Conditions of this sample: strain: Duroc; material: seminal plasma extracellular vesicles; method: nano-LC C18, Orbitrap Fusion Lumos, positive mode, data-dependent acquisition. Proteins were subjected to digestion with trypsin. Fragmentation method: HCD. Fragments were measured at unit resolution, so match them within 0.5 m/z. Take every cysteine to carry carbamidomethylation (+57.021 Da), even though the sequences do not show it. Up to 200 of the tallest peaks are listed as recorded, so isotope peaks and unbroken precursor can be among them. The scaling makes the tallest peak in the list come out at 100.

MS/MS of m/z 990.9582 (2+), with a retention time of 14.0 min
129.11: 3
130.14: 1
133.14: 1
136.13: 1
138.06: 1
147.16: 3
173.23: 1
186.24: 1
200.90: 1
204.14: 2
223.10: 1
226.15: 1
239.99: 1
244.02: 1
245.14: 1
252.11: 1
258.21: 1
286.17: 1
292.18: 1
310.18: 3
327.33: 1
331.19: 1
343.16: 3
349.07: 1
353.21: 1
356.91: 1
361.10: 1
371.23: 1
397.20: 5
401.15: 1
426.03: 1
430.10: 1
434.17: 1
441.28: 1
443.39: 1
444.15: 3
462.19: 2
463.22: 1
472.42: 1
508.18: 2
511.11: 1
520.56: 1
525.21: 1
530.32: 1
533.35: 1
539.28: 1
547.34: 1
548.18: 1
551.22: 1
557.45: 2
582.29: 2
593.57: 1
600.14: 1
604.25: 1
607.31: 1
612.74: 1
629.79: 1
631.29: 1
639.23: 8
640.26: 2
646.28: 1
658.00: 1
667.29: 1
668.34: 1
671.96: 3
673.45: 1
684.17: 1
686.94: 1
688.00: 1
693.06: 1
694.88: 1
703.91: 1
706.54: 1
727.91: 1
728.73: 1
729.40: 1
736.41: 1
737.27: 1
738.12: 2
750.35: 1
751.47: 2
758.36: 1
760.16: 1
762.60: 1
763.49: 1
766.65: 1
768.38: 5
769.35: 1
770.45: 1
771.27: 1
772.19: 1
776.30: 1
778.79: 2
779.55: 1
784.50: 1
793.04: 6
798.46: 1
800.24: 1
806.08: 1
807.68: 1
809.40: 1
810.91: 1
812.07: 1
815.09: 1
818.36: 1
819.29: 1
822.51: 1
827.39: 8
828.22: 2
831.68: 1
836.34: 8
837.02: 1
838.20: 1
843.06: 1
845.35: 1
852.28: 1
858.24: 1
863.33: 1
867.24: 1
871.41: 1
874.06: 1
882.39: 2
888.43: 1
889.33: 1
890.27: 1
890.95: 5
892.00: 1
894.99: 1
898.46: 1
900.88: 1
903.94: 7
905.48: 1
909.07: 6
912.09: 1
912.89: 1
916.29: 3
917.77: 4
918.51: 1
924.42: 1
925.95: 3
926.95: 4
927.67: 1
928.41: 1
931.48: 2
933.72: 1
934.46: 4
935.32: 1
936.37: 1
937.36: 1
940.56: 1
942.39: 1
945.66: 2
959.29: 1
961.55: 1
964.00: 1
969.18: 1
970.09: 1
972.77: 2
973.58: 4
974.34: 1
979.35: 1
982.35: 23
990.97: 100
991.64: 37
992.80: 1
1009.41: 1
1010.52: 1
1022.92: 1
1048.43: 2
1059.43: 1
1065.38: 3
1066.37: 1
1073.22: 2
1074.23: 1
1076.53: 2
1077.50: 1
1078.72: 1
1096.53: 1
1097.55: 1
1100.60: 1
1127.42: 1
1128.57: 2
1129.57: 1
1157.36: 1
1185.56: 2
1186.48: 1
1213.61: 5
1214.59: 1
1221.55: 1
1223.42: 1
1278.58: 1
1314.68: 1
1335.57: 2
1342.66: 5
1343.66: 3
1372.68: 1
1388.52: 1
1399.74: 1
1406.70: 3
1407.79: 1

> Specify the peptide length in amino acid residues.
17 amino acid residues.

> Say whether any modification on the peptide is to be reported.
No.

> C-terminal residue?
That is lysine (K).

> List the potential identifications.
ISCTIANRCHEGGQSYK
Assignment confidence: 99%

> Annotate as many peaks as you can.
982.35 precursor-H2O²⁺; 836.34 b15²⁺; 639.23 y6; 827.39 b15-H2O²⁺; 793.04 b14²⁺; 1342.66 b11; 397.20 y3; 890.95 y15²⁺; 768.38 y7; 1213.61 b10; 934.46 y16²⁺; 1406.70 y12; 129.11 y1-H2O; 310.18 y2; 147.16 y1; 343.16 b3-H2O; 444.15 b4-H2O; 671.96 b11²⁺; 1065.38 y9; 1343.66 b11 M+1; 1335.57 y11; 557.45 b5-H2O; 582.29 y5; 1076.53 b9; 462.19 b4; 640.26 y6 M+1; 905.48 y8; 1221.55 y10; 1407.79 y12 M+1; 1066.37 y9 M+1; 1399.74 b12; 1214.59 b10 M+1; 750.35 y7-H2O; 525.21 y4; 769.35 y7 M+1; 547.34 a5; 898.46 b8-H2O; 646.28 b6; 136.13 immonium Y; 361.10 b3; 1077.50 b9 M+1

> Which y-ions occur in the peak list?
y1, y2, y3, y4, y5, y6, y7, y8, y9, y10, y11, y12, y15 and y16.

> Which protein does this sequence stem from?
Fibronectin (FN1, A0A8D1VDG8), residues 133 to 149; number of other genes with the same peptide: 10.

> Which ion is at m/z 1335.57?
The peak at m/z 1335.57 is the ion y11, which here means the last 11 residues (NRCHEGGQSYK), charge 1+.